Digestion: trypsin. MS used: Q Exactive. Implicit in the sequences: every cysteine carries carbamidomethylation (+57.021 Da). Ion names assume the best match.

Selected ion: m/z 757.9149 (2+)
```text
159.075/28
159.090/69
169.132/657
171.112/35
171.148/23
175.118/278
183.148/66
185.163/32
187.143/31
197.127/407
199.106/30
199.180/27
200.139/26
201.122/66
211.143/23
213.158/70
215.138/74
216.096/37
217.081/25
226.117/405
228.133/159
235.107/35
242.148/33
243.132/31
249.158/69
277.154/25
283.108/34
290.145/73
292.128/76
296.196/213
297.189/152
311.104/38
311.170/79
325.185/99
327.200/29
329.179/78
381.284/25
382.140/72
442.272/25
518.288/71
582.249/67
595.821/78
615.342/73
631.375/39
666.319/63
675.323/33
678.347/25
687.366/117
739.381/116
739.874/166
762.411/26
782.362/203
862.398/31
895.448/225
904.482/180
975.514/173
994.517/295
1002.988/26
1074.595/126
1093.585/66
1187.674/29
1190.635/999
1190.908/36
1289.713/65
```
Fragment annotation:
1190.635	y10
169.132	internal-PV-CO
197.127	internal-PV
226.117	b3
994.517	y8
175.118	y1
895.448	y7
296.196	internal-VPV
782.362	y6
297.189	a4
325.185	b4
595.821	y10^2
215.138	internal-IT
290.145	y2
213.158	internal-VI
582.249	y4
201.122	internal-TV
1093.585	y9
1289.713	y11
185.163	internal-VI-CO
187.143	internal-IT-CO
Interpretation: GAPVPVVITVYEDR
Estimated confidence: 0.99
Elemental formula: C69H111N17O21; Monoisotopic mass: 1513.8140 Da; Precursor mass error: +0.8 ppm; Cleavages seen: 9 of 13; Precursor neutral mass: 1513.815 Da; Residues whose order the peaks leave open: G1-P3, T9-V10, Y11-E12